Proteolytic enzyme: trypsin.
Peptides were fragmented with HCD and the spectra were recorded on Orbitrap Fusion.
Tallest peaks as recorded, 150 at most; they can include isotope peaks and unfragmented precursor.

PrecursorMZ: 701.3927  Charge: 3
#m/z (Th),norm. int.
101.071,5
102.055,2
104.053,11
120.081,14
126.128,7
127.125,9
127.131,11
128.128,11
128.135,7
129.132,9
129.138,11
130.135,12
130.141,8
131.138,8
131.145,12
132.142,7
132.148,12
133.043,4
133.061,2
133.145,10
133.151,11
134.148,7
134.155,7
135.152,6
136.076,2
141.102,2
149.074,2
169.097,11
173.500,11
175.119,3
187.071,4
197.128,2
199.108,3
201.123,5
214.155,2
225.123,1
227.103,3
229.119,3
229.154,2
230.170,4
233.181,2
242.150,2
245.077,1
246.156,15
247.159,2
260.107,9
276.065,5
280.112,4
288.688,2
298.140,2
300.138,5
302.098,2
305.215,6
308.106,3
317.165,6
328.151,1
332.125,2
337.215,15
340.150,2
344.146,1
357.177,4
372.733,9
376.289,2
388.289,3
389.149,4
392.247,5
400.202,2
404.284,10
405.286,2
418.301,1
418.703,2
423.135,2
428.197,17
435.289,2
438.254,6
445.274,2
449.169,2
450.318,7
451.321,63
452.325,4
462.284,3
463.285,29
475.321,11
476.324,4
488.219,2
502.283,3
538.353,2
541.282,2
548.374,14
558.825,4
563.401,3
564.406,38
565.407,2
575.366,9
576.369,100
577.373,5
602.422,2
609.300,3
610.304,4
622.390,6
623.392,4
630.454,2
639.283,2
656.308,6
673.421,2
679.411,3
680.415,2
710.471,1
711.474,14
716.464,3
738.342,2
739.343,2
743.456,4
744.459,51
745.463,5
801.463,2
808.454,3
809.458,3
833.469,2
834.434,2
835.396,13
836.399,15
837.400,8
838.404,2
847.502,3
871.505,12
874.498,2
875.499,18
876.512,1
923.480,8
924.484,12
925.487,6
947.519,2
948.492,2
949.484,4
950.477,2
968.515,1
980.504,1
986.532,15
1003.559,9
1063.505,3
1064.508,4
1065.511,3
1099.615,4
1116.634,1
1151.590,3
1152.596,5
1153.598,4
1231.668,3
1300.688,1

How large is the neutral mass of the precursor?
Applying (m/z − 1.00728) × 3 yields 2101.156 Da.

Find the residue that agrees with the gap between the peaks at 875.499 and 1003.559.
Delta = 128.060; match: glutamine (Q) (residue mass 128.059).

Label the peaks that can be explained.
451.321 y1, 564.406 y2, 711.474 y3, 871.505 y4, 986.532 y5, 1099.615 y6, 392.247 b1, 463.285 b2, 576.369 b3, 673.421 b4, 744.459 b5, 875.499 b6, 1003.559 b7, 1116.634 b8, 1231.668 b9, 968.515 y5-H2O, 445.274 b2-H2O, 435.289 a2, 548.374 a3, 716.464 a5, 847.502 a6, 141.102 int PA-CO, 169.097 int PA, 201.123 int LD-CO, 214.155 int QL-CO, 229.119 int LD, 242.150 int QL, 260.107 int MQ, 276.065 int DC(+57.02), 280.112 int C(+57.02)F-CO, 300.138 int PAM, 308.106 int C(+57.02)F, 357.177 int QLD, 389.149 int LDC(+57.02), 423.135 int DC(+57.02)F, 428.197 int PAMQ, 488.219 int MQLD, 541.282 int PAMQL, 656.308 int PAMQLD, 101.071 immonium Q, 104.053 immonium M, 120.081 immonium F, 133.043 immonium C(cam), 305.215 whole tag, 126.128 tag reporter, 127.125 tag reporter, 127.131 tag reporter, 128.128 tag reporter, 128.135 tag reporter, 129.132 tag reporter, 129.138 tag reporter, 130.135 tag reporter, 130.141 tag reporter, 131.138 tag reporter, 131.145 tag reporter, 132.142 tag reporter, 132.148 tag reporter, 133.145 tag reporter, 133.151 tag reporter, 134.148 tag reporter, 134.155 tag reporter, 135.152 tag reporter, 452.325 y1 13C, 565.407 y2 13C, 577.373 b3 13C, 745.463 b5 13C

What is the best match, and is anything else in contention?
(+304.21)-SAIPAMQLDC(+57.02)FIK(+304.21)
Est. probability: 0.99
Apparently also in the isolation window: (+304.21)-VAFGEDIDLPETFDAR (3+, m/z 700.36): 175.119 y1, 246.156 y2, 475.321 b2, 609.300 y5, 622.390 b3, 679.411 b4, 738.342 y6, 808.454 b5, 835.396 y7, 923.480 b6, 1063.505 y9, 1151.590 b8